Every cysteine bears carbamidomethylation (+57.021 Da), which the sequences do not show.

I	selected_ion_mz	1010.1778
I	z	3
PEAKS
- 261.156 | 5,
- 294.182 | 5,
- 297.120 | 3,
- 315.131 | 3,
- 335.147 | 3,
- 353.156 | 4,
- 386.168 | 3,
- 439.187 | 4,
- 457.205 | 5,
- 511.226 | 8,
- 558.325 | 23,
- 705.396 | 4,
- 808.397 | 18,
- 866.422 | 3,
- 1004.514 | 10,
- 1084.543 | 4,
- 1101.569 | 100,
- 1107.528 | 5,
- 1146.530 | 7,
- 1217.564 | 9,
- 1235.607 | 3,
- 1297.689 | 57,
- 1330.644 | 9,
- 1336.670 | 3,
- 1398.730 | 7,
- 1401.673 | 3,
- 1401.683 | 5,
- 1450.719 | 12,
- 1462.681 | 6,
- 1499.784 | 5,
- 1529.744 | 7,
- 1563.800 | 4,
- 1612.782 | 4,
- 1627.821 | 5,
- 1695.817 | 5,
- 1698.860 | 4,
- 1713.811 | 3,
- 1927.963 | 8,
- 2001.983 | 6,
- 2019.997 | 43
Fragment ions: y8 808.40, y10 1004.51, y11 1101.57, y13 1297.69, y14 1398.73, y15 1499.78, y17 1698.86, b3 353.16, b5 511.23, b11 1146.53, b12 1217.56, b13 1330.64, b14 1401.68, b15 1529.74, b17++ 866.42, b19 1927.96, y11-NH3 1084.54, b3-H2O 335.15, b16-H2O 1612.78, b17-H2O 1713.81, internal PVP 294.18
Peptide call: SQHGTPTTQHAALAQTTPVPPVPTGGSFSR
Confidence in the match: 90%
Runners-up: nothing close
PTMs: none; Elemental formula: C131H206N40O43; Calculated mass: 3027.5162 Da; Precursor mass error: -1.5 ppm; Share of listed intensity explained: 66%; Precursor neutral mass: 3027.512 Da; Order taken from the database: S1-H3, G4-T5, P6-A11, P18-V19, P21-V22, P23-R30

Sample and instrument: Origin (species): Verticillium dahliae JR2. Conditions of this sample: strain: JR2; material: mycelium; medium: potato dextrose medium; time: 72 h growth; extract: GFP-Trap affinity pull-down. Proteolytic enzyme: trypsin. Acquired on Q Exactive HF. Peaks come from MaxQuant's processed lists, in which most multiply charged fragments are given as 1+.